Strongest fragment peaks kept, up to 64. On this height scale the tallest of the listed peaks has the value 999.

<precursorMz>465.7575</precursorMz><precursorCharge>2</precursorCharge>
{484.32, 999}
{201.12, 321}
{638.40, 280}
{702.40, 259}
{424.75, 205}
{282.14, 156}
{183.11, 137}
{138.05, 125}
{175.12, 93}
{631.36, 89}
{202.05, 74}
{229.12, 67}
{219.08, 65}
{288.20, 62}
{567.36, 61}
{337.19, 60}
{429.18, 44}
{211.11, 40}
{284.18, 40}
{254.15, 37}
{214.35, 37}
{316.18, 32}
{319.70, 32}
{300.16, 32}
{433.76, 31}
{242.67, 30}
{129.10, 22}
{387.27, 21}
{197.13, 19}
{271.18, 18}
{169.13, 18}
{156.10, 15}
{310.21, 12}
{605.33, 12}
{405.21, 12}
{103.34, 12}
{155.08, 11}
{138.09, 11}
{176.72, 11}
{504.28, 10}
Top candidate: EVAM[Oxidation]PVLR (0.99)
PTMs: oxidation on M4; Formula: C40H71N11O12S; Calculated monoisotopic mass: 929.5004 Da; Share of listed intensity explained: 77%; Cleavages seen: 6 of 7; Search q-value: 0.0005; Neutral mass: 929.500 Da; Order taken from the database: E1-V2
Fragment annotation: [(169.13, "int PV-CO"), (175.12, "y1"), (197.13, "int PV"), (201.12, "a2"), (211.11, "b2-H2O"), (219.08, "int AM[Oxidation]"), (229.12, "b2"), (242.67, "y4²⁺"), (271.18, "y2-NH3"), (282.14, "b3-H2O"), (284.18, "y5-CH4SO²⁺"), (288.20, "y2"), (300.16, "b3"), (310.21, "int PVL"), (316.18, "y5²⁺"), (387.27, "y3"), (429.18, "b4-H2O"), (433.76, "parent-CH4SO²⁺"), (484.32, "y4"), (567.36, "y5-CH4SO"), (631.36, "y5"), (638.40, "y6-CH4SO"), (702.40, "y6")]

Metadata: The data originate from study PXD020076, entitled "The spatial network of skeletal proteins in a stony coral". Source species: Stylophora pistillata. enzyme=trypsin. Instrument for these spectra: Q Exactive HF.